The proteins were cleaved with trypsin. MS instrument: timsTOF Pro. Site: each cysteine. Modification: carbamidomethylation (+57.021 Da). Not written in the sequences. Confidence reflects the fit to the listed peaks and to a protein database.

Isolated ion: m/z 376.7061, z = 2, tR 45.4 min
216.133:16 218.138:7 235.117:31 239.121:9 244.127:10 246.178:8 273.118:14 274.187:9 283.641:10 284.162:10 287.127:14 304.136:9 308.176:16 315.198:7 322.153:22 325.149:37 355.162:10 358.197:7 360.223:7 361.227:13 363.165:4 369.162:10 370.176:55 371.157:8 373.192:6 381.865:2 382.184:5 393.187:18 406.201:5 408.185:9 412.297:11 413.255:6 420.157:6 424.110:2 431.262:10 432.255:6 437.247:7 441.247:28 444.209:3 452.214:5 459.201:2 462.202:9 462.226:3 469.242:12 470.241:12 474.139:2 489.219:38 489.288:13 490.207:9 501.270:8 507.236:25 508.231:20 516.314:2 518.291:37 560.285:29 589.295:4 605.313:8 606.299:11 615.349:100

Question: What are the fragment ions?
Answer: 246.18 y2, 360.22 y3, 431.26 y4, 216.13 y4^2+, 518.29 y5, 615.35 y6, 308.18 y6^2+, 235.12 b2, 322.15 b3, 393.19 b4, 507.24 b5, 606.30 b6, 501.27 y5-NH3, 304.14 b3-H2O, 489.22 b5-H2O, 490.21 b5-NH3, 273.12 SAN internal, 469.24 PSANV internal

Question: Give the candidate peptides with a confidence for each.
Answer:
  HPSANVK (firm, 98%)